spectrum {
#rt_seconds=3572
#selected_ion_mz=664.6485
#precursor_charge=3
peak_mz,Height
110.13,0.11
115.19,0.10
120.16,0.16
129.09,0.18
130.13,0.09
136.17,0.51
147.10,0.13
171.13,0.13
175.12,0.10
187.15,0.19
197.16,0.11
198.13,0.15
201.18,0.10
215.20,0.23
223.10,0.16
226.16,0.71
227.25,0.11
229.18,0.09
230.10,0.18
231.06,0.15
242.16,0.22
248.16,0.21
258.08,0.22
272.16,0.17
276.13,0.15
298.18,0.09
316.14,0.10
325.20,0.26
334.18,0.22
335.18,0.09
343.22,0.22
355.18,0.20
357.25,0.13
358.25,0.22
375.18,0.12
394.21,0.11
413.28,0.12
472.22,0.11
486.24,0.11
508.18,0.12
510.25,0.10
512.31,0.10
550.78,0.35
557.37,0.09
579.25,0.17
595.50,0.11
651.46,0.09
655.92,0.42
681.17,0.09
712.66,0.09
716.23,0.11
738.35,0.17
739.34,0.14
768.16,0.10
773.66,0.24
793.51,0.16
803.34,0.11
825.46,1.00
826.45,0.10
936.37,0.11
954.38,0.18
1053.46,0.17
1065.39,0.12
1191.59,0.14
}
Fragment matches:
147.10  y(1)+
394.21  y(3)+
508.18  y(4)+
579.25  y(5)+
716.23  y(6)+
803.34  y(7)+
1065.39  y(9)+
825.46  y(14)++
550.78  y(14)+++
129.09  b(2)+
242.16  b(3)+
343.22  b(4)+
595.50  b(11)++
325.20  b(4)-H2O+
110.13  imm H
120.16  imm F
Leading candidate: AGLTPQVM[Oxidation]IDFSHANSC[Carbamidomethyl]K
Estimated probability: 0.99
Alternative assignments: none close
Mass error: -0.2 ppm | Share of listed intensity explained: 31% | Bond coverage: 10 of 17 | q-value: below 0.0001 | Neutral mass: 1990.924 Da

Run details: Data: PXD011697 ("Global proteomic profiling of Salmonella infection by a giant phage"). The origin of the sample is Salmonella phage SPN3US. Recorded for this sample: material: cells; medium: M9CA medium with glucose. The digestion used trypsin. The instrument was Orbitrap Fusion Lumos. Expect fragment mass errors of up to 0.5 m/z.